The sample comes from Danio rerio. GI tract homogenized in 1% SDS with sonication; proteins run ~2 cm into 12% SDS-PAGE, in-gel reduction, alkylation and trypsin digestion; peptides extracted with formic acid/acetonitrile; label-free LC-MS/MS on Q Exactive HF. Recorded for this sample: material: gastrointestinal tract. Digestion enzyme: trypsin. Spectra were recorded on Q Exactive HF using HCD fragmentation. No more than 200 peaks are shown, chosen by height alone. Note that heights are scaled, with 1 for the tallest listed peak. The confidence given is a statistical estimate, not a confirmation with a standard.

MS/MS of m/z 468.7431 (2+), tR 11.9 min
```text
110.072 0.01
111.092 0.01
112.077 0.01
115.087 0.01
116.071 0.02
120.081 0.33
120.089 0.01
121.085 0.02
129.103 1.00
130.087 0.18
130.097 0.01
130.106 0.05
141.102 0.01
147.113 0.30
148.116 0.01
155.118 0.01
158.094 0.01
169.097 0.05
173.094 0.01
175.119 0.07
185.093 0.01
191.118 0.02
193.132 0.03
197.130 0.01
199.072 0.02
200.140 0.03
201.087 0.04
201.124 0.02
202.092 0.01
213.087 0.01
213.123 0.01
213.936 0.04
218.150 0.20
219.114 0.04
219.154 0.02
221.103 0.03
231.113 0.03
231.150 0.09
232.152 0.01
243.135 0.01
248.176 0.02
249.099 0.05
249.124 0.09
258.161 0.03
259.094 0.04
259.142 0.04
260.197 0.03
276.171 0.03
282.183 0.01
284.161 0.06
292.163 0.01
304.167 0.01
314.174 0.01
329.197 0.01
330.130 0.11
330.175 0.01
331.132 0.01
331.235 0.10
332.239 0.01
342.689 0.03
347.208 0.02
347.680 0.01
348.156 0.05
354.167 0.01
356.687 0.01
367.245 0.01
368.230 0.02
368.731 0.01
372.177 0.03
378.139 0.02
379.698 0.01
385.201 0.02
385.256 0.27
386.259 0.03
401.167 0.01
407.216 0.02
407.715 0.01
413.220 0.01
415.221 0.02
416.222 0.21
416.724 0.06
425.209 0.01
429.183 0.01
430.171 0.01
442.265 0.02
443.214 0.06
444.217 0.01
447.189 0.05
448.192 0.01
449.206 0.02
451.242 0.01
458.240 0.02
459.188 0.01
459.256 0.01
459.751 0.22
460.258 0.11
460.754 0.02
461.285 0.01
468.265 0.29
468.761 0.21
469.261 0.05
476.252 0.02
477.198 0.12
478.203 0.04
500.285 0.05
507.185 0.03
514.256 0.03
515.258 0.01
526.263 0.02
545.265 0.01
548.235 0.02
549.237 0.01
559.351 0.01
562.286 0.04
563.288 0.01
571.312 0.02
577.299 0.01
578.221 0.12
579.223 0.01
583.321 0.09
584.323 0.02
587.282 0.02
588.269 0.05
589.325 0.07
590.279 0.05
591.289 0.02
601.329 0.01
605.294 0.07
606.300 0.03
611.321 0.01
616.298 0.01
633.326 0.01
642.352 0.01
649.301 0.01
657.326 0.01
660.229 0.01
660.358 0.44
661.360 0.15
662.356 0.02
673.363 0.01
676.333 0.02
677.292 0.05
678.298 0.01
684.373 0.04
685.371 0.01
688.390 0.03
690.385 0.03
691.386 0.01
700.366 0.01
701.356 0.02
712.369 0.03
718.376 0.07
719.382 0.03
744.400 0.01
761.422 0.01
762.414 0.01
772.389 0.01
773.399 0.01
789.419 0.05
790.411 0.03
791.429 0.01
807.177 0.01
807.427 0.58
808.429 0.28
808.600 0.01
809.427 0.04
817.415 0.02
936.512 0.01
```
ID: (pyro)-QHEEAVIK - almost certain, 99%
Molecular formula: C41H65N11O14; Calculated mass: 935.4712 Da; Matched intensity: 35%; Organism: Danio rerio; Order taken from the database: Q1-H2
Explained peaks: 110.072: H immonium; 129.103: y1-H2O; 130.087: y1-NH3; 130.106: y1-H2O iso1; 147.113: y1; 148.116: y1 iso1; 221.103: a2; 249.099: b2; 260.197: y2; 330.130: EEA internal; 331.132: EEA internal iso1; 378.139: b3; 507.185: b4; 559.351: y5; 578.221: b5; 579.223: b5 iso1; 677.292: b6; 678.298: b6 iso1; 688.390: y6; 807.427: y7-H2O; 808.429: y7-H2O iso1; 809.427: y7-H2O iso2
Likely also present: KFAEEIAK, charge 2, m/z 468.26; its peaks: 218.150: y2; 276.171: b2; 331.235: y3; 347.208: b3; 476.252: b4; 605.294: b5; 660.358: y6; 718.376: b6; 789.419: b7